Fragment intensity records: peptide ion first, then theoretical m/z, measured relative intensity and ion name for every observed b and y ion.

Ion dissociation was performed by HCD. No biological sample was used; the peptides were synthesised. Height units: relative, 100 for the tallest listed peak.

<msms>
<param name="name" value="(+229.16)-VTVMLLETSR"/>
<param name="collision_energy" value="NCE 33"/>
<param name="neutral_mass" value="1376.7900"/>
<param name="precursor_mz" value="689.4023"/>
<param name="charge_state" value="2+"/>
<m_z>175.119 262.151 329.239 363.199 430.286 492.241 529.355 605.325 660.395 718.409 773.479 849.450 886.563 948.518 1015.606 1049.566 1116.654</m_z>
<i>46 10 97 61 31 12 29 11 59 14 76 35 45 25 46 100 13</i>
<ion>"y1" "y2" "b1" "y3" "b2" "y4" "b3" "y5" "b4" "y6" "b5" "y7" "b6" "y8" "b7" "y9" "b8"</ion>
</msms>

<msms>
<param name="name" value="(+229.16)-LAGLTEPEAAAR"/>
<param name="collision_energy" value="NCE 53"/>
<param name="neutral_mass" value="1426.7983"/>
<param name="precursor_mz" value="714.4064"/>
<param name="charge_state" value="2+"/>
<m_z>175.119 246.156 317.193 343.254 388.230 414.291 471.313 517.273 584.397 614.326 685.445 814.487 844.416</m_z>
<i>100 15 10 69 39 44 83 3 42 34 21 18 3</i>
<ion>"y1" "y2" "y3" "b1" "y4" "b2" "b3" "y5" "b4" "y6" "b5" "b6" "y8"</ion>
</msms>

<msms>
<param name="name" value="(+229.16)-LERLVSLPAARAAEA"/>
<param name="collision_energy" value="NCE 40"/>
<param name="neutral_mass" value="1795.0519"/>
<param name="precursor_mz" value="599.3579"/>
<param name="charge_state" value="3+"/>
<m_z>219.098 314.703 343.254 371.245 378.704 420.779 464.295 472.297 517.273 520.837 569.363 588.310 604.882 628.398 640.400 659.347 662.888 727.410 756.400 869.484 927.582 956.516 1040.667 1055.584 1168.668</m_z>
<i>2 41 12 4 14 7 25 13 3 34 13 12 38 3 18 22 14 4 100 10 6 23 7 9 9</i>
<ion>"y2" "b3^2+" "b1" "b4^2+" "y8^2+" "b5^2+" "b6^2+" "b2" "y5" "b7^2+" "b8^2+" "y6" "b9^2+" "b3" "b10^2+" "y7" "y13^2+" "y14^2+" "y8" "y9" "b6" "y10" "b7" "y11" "y12"</ion>
</msms>

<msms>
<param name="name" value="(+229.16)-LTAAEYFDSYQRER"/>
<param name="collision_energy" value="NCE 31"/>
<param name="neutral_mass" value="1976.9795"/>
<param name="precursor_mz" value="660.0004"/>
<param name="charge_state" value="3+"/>
<m_z>175.119 230.635 294.664 304.162 343.254 376.196 419.712 444.302 477.225 515.339 550.760 586.376 632.291 696.813 715.419 732.331 751.385 767.850 818.374 837.920 838.417 878.482 902.441 953.444 1025.551 1100.512 1140.578 1227.609</m_z>
<i>23 1 1 4 10 2 100 5 3 11 2 16 22 2 57 3 2 4 17 5 12 23 16 2 3 1 33 2</i>
<ion>"y1" "y3^2+" "y4^2+" "y2" "b1" "y5^2+" "y6^2+" "b2" "y7^2+" "b3" "y8^2+" "b4" "y9^2+" "y10^2+" "b5" "y11^2+" "y5" "y12^2+" "y13^2+" "b12^2+" "y6" "b6" "b13^2+" "y7" "b7" "y8" "b8" "b9"</ion>
</msms>

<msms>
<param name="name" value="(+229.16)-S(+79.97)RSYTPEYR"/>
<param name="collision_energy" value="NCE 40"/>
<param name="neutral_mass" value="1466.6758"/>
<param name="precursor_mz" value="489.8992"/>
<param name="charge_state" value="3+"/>
<m_z>175.119 277.138 282.642 333.166 338.182 452.710 467.225 564.278 665.325 828.389 915.421</m_z>
<i>71 3 29 2 82 3 19 100 18 9 11</i>
<ion>"y1" "b2^2+" "y4^2+" "y5^2+" "y2" "b5^2+" "y3" "y4" "y5" "y6" "y7"</ion>
</msms>

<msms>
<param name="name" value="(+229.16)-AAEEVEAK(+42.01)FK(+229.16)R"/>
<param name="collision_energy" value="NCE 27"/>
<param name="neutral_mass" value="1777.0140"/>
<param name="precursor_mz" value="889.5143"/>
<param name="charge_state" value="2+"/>
<m_z>175.119 301.207 372.244 460.798 501.287 532.377 574.853 630.330 639.374 679.445 729.398 739.414 802.458 920.588 929.478 1049.630 1099.583 1148.699 1246.652 1277.741 1406.784 1477.821 1603.910</m_z>
<i>100 78 39 21 55 18 27 63 30 29 40 23 51 84 16 43 17 27 11 26 20 20 29</i>
<ion>"y1" "b1" "b2" "y5^2+" "b3" "y2" "y7^2+" "b4" "y8^2+" "y3" "b5" "y10^2+" "b10^2+" "y5" "b7" "y6" "b8" "y7" "b9" "y8" "y9" "y10" "b10"</ion>
</msms>

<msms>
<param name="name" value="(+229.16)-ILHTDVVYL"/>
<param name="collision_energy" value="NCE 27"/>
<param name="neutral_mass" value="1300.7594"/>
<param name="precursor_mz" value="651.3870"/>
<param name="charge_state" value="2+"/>
<m_z>295.165 347.726 394.234 405.240 454.774 504.308 585.840 593.397 694.445 809.472 908.540 1007.609</m_z>
<i>16 2 2 36 100 99 28 3 1 4 7 12</i>
<ion>"y2" "b4^2+" "y3" "b5^2+" "b6^2+" "b7^2+" "b8^2+" "b3" "b4" "b5" "b6" "b7"</ion>
</msms>

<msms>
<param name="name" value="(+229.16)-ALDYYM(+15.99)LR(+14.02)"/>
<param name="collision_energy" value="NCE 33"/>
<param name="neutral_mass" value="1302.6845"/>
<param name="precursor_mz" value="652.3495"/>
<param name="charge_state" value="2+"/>
<m_z>189.135 301.207 302.219 414.291 449.254 502.250 529.318 692.382 775.381 855.445 890.408 1002.480 1003.492 1115.564</m_z>
<i>55 35 12 16 1 3 100 41 25 38 6 20 14 8</i>
<ion>"y1" "b1" "y2" "b2" "y3" "y7^2+" "b3" "b4" "y5" "b5" "y6" "b6" "y7" "b7"</ion>
</msms>

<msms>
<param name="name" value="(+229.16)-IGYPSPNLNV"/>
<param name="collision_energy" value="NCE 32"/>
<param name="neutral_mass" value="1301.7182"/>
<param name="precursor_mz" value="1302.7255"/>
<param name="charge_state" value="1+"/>
<m_z>343.254 400.276 556.309 563.339 643.341 660.392 740.394 747.424 903.457 958.520 960.479 1071.604 1185.646</m_z>
<i>24 36 37 100 3 8 33 56 6 23 6 13 12</i>
<ion>"b1" "b2" "y5" "b3" "y6" "b4" "y7" "b5" "y8" "b7" "y9" "b8" "b9"</ion>
</msms>

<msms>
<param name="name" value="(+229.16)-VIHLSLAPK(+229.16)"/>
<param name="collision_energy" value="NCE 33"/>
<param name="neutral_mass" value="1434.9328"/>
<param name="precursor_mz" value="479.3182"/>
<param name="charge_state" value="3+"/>
<m_z>237.168 272.686 290.194 329.239 346.736 376.276 390.252 442.323 446.795 473.328 482.313 544.366 579.382 657.450 692.466 744.482 779.498 857.566 892.582 963.619</m_z>
<i>16 1 46 5 18 18 58 28 8 100 6 21 36 9 3 14 3 2 1 1</i>
<ion>"y2^2+" "y3^2+" "b3^2+" "b1" "b4^2+" "y1" "b5^2+" "b2" "b6^2+" "y2" "b7^2+" "y3" "b3" "y4" "b4" "y5" "b5" "y6" "b6" "b7"</ion>
</msms>

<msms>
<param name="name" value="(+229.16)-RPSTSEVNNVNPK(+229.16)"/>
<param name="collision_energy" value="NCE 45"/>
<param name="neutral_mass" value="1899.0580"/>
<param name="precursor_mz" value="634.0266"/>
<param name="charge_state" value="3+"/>
<m_z>237.168 285.682 336.206 376.276 379.722 386.271 444.243 473.328 493.777 550.799 570.356 587.371 607.820 671.404 686.440 758.436 800.483 887.478 986.547 1100.590 1214.633</m_z>
<i>11 1 2 60 7 20 62 100 16 46 8 17 17 1 3 4 1 29 5 9 7</i>
<ion>"y2^2+" "b3^2+" "b4^2+" "y1" "b5^2+" "b1" "b6^2+" "y2" "b7^2+" "b8^2+" "b3" "y3" "b9^2+" "b4" "y4" "b5" "y5" "b6" "b7" "b8" "b9"</ion>
</msms>

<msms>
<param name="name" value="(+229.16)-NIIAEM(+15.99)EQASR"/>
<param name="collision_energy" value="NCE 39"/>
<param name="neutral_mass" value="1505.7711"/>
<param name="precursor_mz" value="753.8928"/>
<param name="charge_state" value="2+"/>
<m_z>175.119 262.151 333.188 344.213 457.297 461.247 570.381 590.289 641.418 737.325 770.461 917.496 937.404 1046.539 1050.488 1174.598 1332.667</m_z>
<i>40 7 8 100 72 34 50 11 34 3 35 3 3 2 3 1 1</i>
<ion>"y1" "y2" "y3" "b1" "b2" "y4" "b3" "y5" "b4" "y6" "b5" "b6" "y8" "b7" "y9" "b8" "b10"</ion>
</msms>

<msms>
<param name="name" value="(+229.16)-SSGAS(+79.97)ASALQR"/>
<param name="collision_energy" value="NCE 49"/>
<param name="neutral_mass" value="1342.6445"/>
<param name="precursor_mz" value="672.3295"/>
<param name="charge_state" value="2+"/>
<m_z>175.119 303.178 317.202 323.188 404.234 416.262 461.256 487.299 514.232 532.293 574.331 645.368</m_z>
<i>100 14 25 10 13 6 27 7 5 22 7 9</i>
<ion>"y1" "y2" "b1" "y6^2+" "b2" "y3" "b3" "y4" "y10^2+" "b4" "y5" "y6"</ion>
</msms>

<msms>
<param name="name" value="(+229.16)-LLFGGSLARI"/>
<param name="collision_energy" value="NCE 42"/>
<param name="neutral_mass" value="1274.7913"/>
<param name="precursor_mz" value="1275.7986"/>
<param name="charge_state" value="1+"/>
<m_z>288.203 343.254 359.240 456.338 472.324 603.407 660.428 673.399 717.450 804.482 820.468 917.566 988.603 1144.704</m_z>
<i>3 100 6 65 2 22 18 2 20 25 3 8 8 4</i>
<ion>"y2" "b1" "y3" "b2" "y4" "b3" "b4" "y7" "b5" "b6" "y8" "b7" "b8" "b9"</ion>
</msms>